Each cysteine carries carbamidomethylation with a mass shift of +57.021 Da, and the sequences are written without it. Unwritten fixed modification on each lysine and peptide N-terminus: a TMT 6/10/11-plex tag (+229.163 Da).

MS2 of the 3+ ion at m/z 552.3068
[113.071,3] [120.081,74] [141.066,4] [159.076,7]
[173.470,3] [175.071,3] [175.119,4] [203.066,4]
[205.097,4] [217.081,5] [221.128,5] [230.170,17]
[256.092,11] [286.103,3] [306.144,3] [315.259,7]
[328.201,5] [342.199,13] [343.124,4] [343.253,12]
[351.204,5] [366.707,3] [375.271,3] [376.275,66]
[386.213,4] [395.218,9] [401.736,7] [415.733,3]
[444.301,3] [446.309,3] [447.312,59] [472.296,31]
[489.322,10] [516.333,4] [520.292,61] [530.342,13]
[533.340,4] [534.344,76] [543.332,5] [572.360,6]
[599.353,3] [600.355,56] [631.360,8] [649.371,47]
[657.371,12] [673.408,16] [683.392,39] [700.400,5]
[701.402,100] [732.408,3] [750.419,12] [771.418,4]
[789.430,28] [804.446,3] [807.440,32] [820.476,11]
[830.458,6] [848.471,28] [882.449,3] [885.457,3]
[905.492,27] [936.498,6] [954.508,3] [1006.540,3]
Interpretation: LEQTFGTDSAK, probability 99%
Error: +0.4 ppm
Cleavages seen: 10 of 10
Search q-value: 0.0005
Source protein: MEMO1 family protein (CTHT_0048080, G0SAX0)
Position in protein: 147-157
Taxon: Chaetomium thermophilum
Measured neutral mass: 1653.899 Da
Stretches of unproven order: none
Identified fragments:
m/z 120.081: immonium F
m/z 141.066: internal-GT-H2O
m/z 159.076: internal-GT
m/z 175.071: internal-DS-CO
m/z 203.066: internal-DS
m/z 205.097: internal-FG
m/z 217.081: internal-TD
m/z 230.170: cleaved tag
m/z 306.144: internal-TFG
m/z 315.259: a1
m/z 343.253: b1
m/z 366.707: y5-H2O++
m/z 376.275: y1
m/z 395.218: y6-H2O++
m/z 444.301: a2
m/z 447.312: y2
m/z 472.296: b2
m/z 516.333: y3-H2O
m/z 534.344: y3
m/z 572.360: a3
m/z 600.355: b3
m/z 631.360: y4-H2O
m/z 649.371: y4
m/z 673.408: a4
m/z 683.392: b4-H2O
m/z 701.402: b4
m/z 732.408: y5-H2O
m/z 750.419: y5
m/z 789.430: y6-H2O
m/z 807.440: y6
m/z 820.476: a5
m/z 830.458: b5-H2O
m/z 848.471: b5
m/z 905.492: b6
m/z 936.498: y7-H2O
m/z 954.508: y7
m/z 1006.540: b7

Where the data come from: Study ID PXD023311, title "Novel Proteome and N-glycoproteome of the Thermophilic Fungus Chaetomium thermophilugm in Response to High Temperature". Sample from Thermochaetoides thermophila. Sample conditions: strain: CGMCC 3.17990; material: mycelium; medium: CCM medium; time: 3 days growth; temperature: 30, 50 and 55 °C mixed in one TMT set; fraction: 16. The protease used was trypsin. Mass spectrometer: Q Exactive Plus. Fragmentation method: HCD.